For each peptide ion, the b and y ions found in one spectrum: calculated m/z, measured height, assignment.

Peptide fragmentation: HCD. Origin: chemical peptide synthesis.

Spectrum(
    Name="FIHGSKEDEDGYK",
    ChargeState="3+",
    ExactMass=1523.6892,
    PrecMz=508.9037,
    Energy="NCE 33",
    ms2=[(147.113, 29, "y1"), (261.160, 7, "b2"), (310.176, 4, "y2"), (335.687, 1, "b6^2"), (367.198, 27, "y3"), (398.219, 15, "b3"), (400.208, 2, "b7^2"), (455.240, 2, "b4"), (457.722, 2, "b8^2"), (482.225, 13, "y4"), (492.219, 7, "y8^2"), (522.243, 4, "b9^2"), (535.735, 5, "y9^2"), (542.272, 3, "b5"), (564.246, 32, "y10^2"), (579.757, 3, "b10^2"), (608.267, 2, "b11^2"), (611.267, 11, "y5"), (632.776, 100, "y11^2"), (670.367, 2, "b6"), (689.318, 7, "y12^2"), (726.294, 15, "y6"), (855.337, 13, "y7"), (914.437, 2, "b8"), (983.432, 3, "y8"), (1070.464, 5, "y9"), (1127.485, 11, "y10"), (1215.528, 2, "b11")]
)

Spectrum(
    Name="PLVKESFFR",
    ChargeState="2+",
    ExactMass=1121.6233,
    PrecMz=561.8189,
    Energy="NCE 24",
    ms2=[(175.119, 16, "y1"), (211.144, 82, "b2"), (310.213, 51, "b3"), (407.216, 5, "y6^2"), (438.307, 5, "b4"), (456.751, 48, "y7^2"), (513.293, 42, "y8^2"), (556.288, 35, "y4"), (567.350, 6, "b5"), (685.330, 67, "y5"), (813.425, 89, "y6"), (912.494, 100, "y7"), (948.519, 5, "b8"), (1025.578, 15, "y8")]
)

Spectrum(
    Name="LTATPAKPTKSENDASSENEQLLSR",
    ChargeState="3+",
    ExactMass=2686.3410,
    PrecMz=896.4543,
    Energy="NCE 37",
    ms2=[(175.119, 29, "y1"), (215.139, 66, "b2"), (262.151, 41, "y2"), (286.176, 12, "b3"), (375.235, 34, "y3"), (387.224, 19, "b4"), (488.319, 31, "y4"), (616.378, 47, "y5"), (727.878, 3, "b14^2"), (745.420, 26, "y6"), (859.463, 62, "y7"), (903.927, 13, "y16^2"), (954.451, 9, "y17^2"), (988.506, 33, "y8"), (1002.977, 34, "y18^2"), (1067.025, 14, "y19^2"), (1075.538, 73, "y9"), (1102.543, 3, "y20^2"), (1151.069, 23, "y21^2"), (1162.570, 100, "y10"), (1233.607, 65, "y11"), (1348.634, 24, "y12"), (1462.677, 22, "y13"), (1591.719, 7, "y14"), (1678.751, 25, "y15"), (1806.846, 4, "y16"), (1907.894, 3, "y17")]
)

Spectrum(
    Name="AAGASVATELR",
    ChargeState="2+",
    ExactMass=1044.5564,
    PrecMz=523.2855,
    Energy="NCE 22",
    ms2=[(143.081, 32, "b2"), (175.119, 5, "y1"), (200.103, 28, "b3"), (271.140, 47, "b4"), (288.203, 9, "y2"), (358.172, 16, "b5"), (388.219, 5, "y7^2"), (417.246, 10, "y3"), (423.738, 2, "y8^2"), (452.248, 16, "y9^2"), (457.241, 19, "b6"), (487.767, 12, "y10^2"), (518.293, 38, "y4"), (528.278, 7, "b7"), (589.330, 100, "y5"), (629.325, 2, "b8"), (688.399, 40, "y6"), (758.368, 2, "b9"), (775.431, 85, "y7"), (846.468, 9, "y8"), (903.489, 46, "y9")]
)

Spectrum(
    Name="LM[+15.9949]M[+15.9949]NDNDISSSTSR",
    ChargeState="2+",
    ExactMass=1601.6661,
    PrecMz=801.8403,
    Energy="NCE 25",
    ms2=[(175.119, 6, "y1"), (261.127, 45, "b2"), (262.151, 13, "y2"), (363.199, 14, "y3"), (408.162, 11, "b3"), (450.231, 20, "y4"), (522.205, 8, "b4"), (537.263, 30, "y5"), (624.295, 100, "y6"), (637.232, 11, "b5"), (671.781, 31, "y12^2"), (737.379, 29, "y7"), (745.298, 46, "y13^2"), (751.275, 6, "b6"), (852.406, 23, "y8"), (866.302, 13, "b7"), (966.449, 29, "y9"), (979.386, 11, "b8"), (1066.418, 3, "b9"), (1081.476, 20, "y10"), (1153.450, 2, "b10"), (1195.519, 32, "y11"), (1342.554, 55, "y12")]
)

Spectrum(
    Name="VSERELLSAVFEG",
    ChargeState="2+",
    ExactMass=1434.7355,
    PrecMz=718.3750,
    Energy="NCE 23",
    ms2=[(205.082, 24, "y2"), (352.150, 82, "y3"), (451.219, 11, "y4"), (457.751, 3, "b8^2"), (472.251, 1, "b4"), (493.269, 45, "b9^2"), (522.256, 5, "y5"), (542.803, 78, "b10^2"), (601.294, 2, "b5"), (609.288, 9, "y6"), (616.338, 39, "b11^2"), (680.859, 34, "b12^2"), (714.378, 8, "b6"), (722.372, 3, "y7"), (827.462, 26, "b7"), (914.494, 9, "b8"), (985.531, 37, "b9"), (1084.600, 100, "b10"), (1231.668, 28, "b11")]
)

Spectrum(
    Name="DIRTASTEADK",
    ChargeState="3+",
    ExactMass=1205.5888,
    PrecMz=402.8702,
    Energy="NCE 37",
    ms2=[(147.113, 100, "y1"), (193.113, 2, "b3^2"), (229.118, 9, "b2"), (243.637, 2, "b4^2"), (262.140, 92, "y2"), (333.177, 94, "y3"), (385.219, 64, "b3"), (462.219, 42, "y4"), (486.267, 46, "b4"), (489.746, 11, "y9^2"), (557.304, 45, "b5"), (563.267, 26, "y5"), (644.336, 23, "b6"), (650.299, 18, "y6"), (745.384, 3, "b7")]
)